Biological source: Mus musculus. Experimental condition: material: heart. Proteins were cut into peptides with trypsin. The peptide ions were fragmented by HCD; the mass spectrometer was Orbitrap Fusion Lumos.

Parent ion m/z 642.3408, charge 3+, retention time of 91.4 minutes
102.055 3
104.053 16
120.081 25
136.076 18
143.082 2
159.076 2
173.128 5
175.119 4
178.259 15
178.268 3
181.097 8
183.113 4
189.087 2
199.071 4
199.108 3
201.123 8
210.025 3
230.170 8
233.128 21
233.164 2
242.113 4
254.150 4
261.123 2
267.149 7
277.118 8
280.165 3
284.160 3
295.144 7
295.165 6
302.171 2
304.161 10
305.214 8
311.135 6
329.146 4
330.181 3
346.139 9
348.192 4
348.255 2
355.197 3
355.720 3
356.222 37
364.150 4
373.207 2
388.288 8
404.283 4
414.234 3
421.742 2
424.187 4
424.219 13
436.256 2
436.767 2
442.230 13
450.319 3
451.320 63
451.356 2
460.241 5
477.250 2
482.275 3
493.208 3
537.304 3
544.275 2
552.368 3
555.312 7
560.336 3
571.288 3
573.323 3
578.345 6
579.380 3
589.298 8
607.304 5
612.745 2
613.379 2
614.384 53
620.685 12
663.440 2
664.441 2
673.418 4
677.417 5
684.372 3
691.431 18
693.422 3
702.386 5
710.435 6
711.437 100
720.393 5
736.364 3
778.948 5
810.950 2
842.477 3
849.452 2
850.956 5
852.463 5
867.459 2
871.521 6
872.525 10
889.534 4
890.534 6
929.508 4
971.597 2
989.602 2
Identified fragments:
m/z 451.320: y1
m/z 614.384: y2
m/z 711.437: y3
m/z 356.222: y3^2
m/z 842.477: y4
m/z 421.742: y4^2
m/z 929.508: y5
m/z 201.123: b2
m/z 373.207: b4
m/z 460.241: b5
m/z 573.323: b6
m/z 720.393: b7
m/z 867.459: b8
m/z 693.422: y3-H2O
m/z 183.113: b2-H2O
m/z 254.150: b3-H2O
m/z 355.197: b4-H2O
m/z 442.230: b5-H2O
m/z 555.312: b6-H2O
m/z 702.386: b7-H2O
m/z 849.452: b8-H2O
m/z 173.128: a2
m/z 159.076: internal SA
m/z 189.087: internal TS
m/z 233.128: internal PY-CO
m/z 261.123: internal PY
m/z 267.149: internal FF-CO
m/z 277.118: internal FE
m/z 284.160: internal TSI-H2O
m/z 295.144: internal FF
m/z 302.171: internal TSI
m/z 330.181: internal SIF-H2O
m/z 346.139: internal FES-H2O
m/z 348.192: internal SIF
m/z 364.150: internal FES
m/z 424.187: internal FFE
m/z 102.055: imm(E)
m/z 104.053: imm(M)
m/z 120.081: imm(F)
m/z 136.076: imm(Y)
m/z 305.214: whole tag
Likeliest peptide: ISATSIFFESMPYK[+304.2071]
Reliability: high, 99%
Precursor mass error: +1.5 ppm; Intensity explained: 64%; Bond coverage: 11 of 13; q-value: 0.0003; Order not shown by the fragments: I1-S2, A3-T4